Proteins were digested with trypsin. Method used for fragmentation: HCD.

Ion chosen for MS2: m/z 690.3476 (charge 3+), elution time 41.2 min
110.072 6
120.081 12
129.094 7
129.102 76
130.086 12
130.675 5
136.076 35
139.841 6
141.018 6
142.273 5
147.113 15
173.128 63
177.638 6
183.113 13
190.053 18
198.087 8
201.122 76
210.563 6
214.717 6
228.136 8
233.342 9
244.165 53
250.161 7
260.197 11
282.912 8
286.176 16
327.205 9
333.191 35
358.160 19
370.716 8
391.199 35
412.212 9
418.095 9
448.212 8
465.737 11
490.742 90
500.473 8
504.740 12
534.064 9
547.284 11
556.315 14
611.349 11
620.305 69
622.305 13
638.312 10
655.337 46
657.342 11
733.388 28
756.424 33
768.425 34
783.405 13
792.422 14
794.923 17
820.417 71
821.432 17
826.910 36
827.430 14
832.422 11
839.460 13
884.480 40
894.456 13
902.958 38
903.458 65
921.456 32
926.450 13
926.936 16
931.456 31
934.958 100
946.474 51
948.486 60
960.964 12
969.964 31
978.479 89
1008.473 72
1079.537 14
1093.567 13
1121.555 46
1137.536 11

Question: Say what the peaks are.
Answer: 147.113 = y(1), 244.165 = y(2), 391.199 = y(3), 620.305 = y(5), 733.388 = y(6), 820.417 = y(7), 948.486 = y(8), 783.405 = y(13)(2+), 934.958 = y(16)(2+), 978.479 = y(17)(2+), 201.122 = b(2), 1008.473 = b(9), 504.740 = b(9)(2+), 1121.555 = b(10), 129.102 = y(1)-H2O, 130.086 = y(1)-NH3, 756.424 = y(7)-CH4SO, 884.480 = y(8)-CH4SO, 931.456 = y(8)-NH3, 465.737 = y(8)-H2O(2+), 902.958 = y(16)-CH4SO(2+), 926.450 = y(16)-NH3(2+), 946.474 = y(17)-CH4SO(2+), 969.964 = y(17)-NH3(2+), 183.113 = b(2)-H2O, 173.128 = a(2), 1093.567 = a(10), 136.076 = immonium Y, 903.458 = y(16)-CH4SO(2+) iso1

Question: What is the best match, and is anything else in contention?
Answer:
1. ISSESARNYIQSLTQM[Oxidation]PK	firm